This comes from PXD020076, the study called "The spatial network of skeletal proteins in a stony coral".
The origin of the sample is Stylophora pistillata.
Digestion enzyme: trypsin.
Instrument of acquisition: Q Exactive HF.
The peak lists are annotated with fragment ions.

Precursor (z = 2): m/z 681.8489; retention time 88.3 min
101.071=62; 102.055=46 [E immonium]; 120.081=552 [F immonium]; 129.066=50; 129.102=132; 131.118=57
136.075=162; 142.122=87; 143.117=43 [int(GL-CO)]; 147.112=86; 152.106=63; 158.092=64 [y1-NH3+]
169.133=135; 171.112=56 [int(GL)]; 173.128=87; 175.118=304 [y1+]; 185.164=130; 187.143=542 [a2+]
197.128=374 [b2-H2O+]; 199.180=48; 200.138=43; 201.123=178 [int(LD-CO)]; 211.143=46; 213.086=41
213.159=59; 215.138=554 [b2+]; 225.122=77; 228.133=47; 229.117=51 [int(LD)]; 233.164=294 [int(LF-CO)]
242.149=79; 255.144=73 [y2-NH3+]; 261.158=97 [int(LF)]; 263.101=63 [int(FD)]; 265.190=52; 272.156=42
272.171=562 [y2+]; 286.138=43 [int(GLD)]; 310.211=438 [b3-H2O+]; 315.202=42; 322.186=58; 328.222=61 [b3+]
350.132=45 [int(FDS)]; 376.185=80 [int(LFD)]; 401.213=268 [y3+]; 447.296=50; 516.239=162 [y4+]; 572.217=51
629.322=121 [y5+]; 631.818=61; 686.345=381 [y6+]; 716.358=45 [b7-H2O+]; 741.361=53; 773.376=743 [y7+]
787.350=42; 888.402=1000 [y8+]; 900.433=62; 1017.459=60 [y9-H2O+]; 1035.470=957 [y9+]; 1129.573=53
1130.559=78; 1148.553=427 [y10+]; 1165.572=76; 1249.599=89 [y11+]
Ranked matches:
- LTLFDSGLDEPR: 99%
Chemical formula: C60H95N15O21 | Theoretical neutral mass: 1361.6827 Da | Precursor mass error: +0.4 ppm | Matched intensity: 80% | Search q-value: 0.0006 | Species: Stylophora pistillata | Measured neutral mass: 1361.683 Da | Order not shown by the fragments: none